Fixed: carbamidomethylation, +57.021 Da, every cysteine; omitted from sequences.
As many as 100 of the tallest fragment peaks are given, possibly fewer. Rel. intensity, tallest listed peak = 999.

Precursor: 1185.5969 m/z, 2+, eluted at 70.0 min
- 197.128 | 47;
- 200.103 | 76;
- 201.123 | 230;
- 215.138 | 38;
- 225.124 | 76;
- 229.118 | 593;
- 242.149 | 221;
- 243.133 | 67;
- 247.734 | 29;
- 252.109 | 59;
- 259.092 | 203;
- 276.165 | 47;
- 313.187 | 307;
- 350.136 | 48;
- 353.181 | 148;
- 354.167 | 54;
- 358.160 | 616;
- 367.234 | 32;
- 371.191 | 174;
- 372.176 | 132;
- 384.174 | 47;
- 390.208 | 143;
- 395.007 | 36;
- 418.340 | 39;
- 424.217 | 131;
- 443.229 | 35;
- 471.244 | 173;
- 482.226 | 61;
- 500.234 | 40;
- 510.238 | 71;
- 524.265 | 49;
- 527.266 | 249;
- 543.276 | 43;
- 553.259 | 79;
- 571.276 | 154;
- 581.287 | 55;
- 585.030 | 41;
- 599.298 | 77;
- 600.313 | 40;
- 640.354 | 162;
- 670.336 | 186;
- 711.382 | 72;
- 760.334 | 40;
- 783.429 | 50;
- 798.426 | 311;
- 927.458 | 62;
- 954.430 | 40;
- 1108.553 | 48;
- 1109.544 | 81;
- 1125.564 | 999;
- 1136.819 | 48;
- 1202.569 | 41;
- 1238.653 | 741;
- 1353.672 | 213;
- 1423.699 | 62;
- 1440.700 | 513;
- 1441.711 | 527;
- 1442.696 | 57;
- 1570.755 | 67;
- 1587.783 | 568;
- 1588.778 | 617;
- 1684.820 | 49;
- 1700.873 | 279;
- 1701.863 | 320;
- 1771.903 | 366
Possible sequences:
#1 VEELQALFSDLPTESALHNTR (confidence 99%)
Precursor mass error: -3.0 ppm | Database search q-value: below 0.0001 | Protein's organism: Leishmania mexicana | Observed mass: 2369.179 Da | Order not shown by the fragments: V1-E2, P12-T13, T20-R21
What each peak is:
y10 1125.564
y11 1238.653
y14 iso1 1588.778
b3 358.160
b2 229.118
y14 1587.783
y13 iso1 1441.711
y13 1440.700
y16 1771.903
y15 iso1 1701.863
y7 798.426
int LQA 313.187
y15 1700.873
y4 527.266
a2 201.123
int LQ 242.149
y12 1353.672
int EE 259.092
b6 670.336
int ELQ 371.191
b4 471.244
y5 640.354
int ELQ-H2O 353.181
y3 390.208
int EEL 372.176
b5 599.298
int QA 200.103
int EL-H2O 225.124
y6 711.382
y4-NH3 510.238
y14-NH3 1570.755
int EL 243.133
y13-NH3 1423.699
y8 927.458
int HN 252.109
b5-H2O 581.287
int EEL-H2O 354.167
b7 783.429
y10-NH3 1108.553
int FSD 350.136
y2 276.165
int EELQ 500.234
int EL-CO 215.138

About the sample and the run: The sample was sourced from Leishmania mexicana MHOM/GT/2001/U1103. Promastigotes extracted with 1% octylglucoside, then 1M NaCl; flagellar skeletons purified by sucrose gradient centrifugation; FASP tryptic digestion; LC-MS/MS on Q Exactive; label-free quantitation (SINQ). Sample details: strain: MHOM/GT/2001/U1103 Cas9 T7; material: flagellar skeletons (axonemes) of promastigotes; genotype: parental (Cas9 T7); extract: detergent- and salt-insoluble flagellar skeleton fraction. For digestion, trypsin was used. Fragmentation by HCD; spectra measured on Q Exactive.